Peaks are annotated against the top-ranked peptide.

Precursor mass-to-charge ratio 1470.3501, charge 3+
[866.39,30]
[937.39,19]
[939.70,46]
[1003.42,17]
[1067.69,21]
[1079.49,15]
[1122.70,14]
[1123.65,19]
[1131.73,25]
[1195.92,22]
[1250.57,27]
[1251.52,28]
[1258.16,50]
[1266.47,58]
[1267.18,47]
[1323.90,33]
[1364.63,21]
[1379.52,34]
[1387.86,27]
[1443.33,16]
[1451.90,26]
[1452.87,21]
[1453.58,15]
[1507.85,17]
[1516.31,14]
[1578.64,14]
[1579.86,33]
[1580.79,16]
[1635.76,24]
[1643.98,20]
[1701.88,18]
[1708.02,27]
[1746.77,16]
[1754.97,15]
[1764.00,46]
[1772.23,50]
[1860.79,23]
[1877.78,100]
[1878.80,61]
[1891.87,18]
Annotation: y7 at 866.39; y8 +A at 937.39; y10 +AA at 1079.49; y12 +GN at 1250.57; y13 +N at 1364.63; y15 +VD at 1578.64; y18 +PSD at 1877.78; y18²⁺ at 939.70; y19²⁺ +Q at 1003.42; y20²⁺ +Q at 1067.69; y21²⁺ +Q at 1131.73; y22²⁺ +Q at 1195.92; y24²⁺ +QQ at 1323.90; y25²⁺ +Q at 1387.86; y26²⁺ +Q at 1451.90; y28²⁺ +QQ at 1579.86; y29²⁺ +Q at 1643.98; y30²⁺ +Q at 1708.02; b9 at 1123.65; b12 +QQQ at 1507.85; b13 +Q at 1635.76; b14 +Q at 1764.00; b15 +Q at 1891.87; b20²⁺ at 1266.47; y18-NH3 at 1860.79; y21-H2O²⁺ at 1122.70; b14-NH3 at 1746.77; b10 or y23-NH3²⁺ at 1251.52; b31²⁺ or y31²⁺ at 1772.23; y18 13C at 1878.80
Rank 1: QLQLQQQQQQQQQQQQQQQQPSDVDNGNAAASEENYPK [firm]
PTMs: none
Monoisotopic mass: 4408.0300 Da
Mass error: -0.4 ppm
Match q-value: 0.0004
Observed mass: 4408.028 Da

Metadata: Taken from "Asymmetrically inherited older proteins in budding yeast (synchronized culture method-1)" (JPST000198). Derived from Saccharomyces cerevisiae. Recorded for this sample: material: daughter cells; treatment: alpha-factor synchronization; time: one cell cycle after G1 release; fraction: fraction 2. Digestion: trypsin. Measurements were performed with LTQ Orbitrap as the instrument. Low-resolution MS/MS; allow 0.5 m/z on fragment masses.